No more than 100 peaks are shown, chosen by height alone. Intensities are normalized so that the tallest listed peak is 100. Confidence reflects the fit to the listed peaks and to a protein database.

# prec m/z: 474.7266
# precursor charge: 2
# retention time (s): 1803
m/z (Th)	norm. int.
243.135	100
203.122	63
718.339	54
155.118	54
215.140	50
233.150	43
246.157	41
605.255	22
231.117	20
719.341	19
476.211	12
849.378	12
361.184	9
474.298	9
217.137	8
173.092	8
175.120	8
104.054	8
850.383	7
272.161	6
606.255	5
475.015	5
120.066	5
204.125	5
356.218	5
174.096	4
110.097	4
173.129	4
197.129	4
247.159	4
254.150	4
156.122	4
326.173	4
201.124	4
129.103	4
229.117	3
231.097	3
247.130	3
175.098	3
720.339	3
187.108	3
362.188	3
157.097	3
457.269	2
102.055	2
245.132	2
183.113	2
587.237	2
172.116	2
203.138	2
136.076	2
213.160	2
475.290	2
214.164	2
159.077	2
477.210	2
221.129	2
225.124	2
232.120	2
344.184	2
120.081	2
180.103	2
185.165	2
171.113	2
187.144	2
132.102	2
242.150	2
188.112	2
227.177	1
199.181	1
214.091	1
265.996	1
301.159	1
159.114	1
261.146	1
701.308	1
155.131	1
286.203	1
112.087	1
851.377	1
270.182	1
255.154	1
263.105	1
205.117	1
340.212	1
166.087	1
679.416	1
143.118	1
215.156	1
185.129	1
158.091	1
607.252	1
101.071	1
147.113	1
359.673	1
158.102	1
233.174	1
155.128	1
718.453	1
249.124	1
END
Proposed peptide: VMLEDDAR - 0.99
Theoretical neutral mass: 947.4382 Da
Mass error: +0.4 ppm
Intensity explained: 40%
Neutral mass: 947.439 Da
Peak identities: 175.120 [y1+ +R] | 246.157 [y2+ +A] | 361.184 [y3+ +D] | 605.255 [y5+ +ED] | 718.339 [y6+ +L] | 359.673 [y6++] | 849.378 [y7+ +M] | 231.117 [b2+ +VM] | 158.091 [y1-NH3+] | 701.308 [y6-NH3+] | 203.122 [a2+] | 102.055 [E immonium] | 104.054 [M immonium] | 112.087 [R-NH3 immonium] | 204.125 [a2+ iso1] | 232.120 [b2+ iso1] | 247.159 [y2+ iso1] | 362.188 [y3+ iso1] | 606.255 [y5+ iso1] | 719.341 [y6+ iso1] | 720.339 [y6+ iso2] | 850.383 [y7+ iso1]

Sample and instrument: Species of origin: Marchantia polymorpha. The protease here was trypsin. Which instrument and fragmentation? Q Exactive and HCD.